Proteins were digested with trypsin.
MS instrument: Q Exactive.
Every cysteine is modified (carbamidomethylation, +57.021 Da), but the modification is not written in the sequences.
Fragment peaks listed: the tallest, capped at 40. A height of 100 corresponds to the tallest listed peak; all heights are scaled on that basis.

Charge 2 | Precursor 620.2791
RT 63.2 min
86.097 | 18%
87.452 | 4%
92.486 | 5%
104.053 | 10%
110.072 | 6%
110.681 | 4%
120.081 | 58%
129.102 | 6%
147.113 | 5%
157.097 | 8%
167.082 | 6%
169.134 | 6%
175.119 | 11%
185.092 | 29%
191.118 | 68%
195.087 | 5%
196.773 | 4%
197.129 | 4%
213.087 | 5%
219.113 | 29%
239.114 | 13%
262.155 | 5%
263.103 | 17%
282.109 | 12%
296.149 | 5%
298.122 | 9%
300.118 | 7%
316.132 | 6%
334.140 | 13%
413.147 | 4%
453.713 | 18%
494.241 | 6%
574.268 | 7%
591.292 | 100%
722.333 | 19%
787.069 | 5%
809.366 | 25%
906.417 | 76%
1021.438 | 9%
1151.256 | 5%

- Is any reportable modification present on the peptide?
  No, none to report.

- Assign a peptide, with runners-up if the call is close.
  1. AFDPSMPSTMR - 0.99

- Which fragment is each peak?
  - 104.05: imm. M
- 120.08: imm. F
- 157.10: int(PS-28)
- 167.08: int(PS-18)
- 175.12: y1
- 185.09: int(PS)
- 191.12: a2
- 213.09: int(DP)
- 219.11: b2
- 263.10: int(FD)
- 282.11: int(DPS-18)
- 296.15: y5^2
- 300.12: int(DPS)
- 316.13: b3-18
- 334.14: b3
- 453.71: y8^2
- 494.24: y4
- 574.27: y5-17
- 591.29: y5
- 722.33: y6
- 809.37: y7
- 906.42: y8
- 1021.44: y9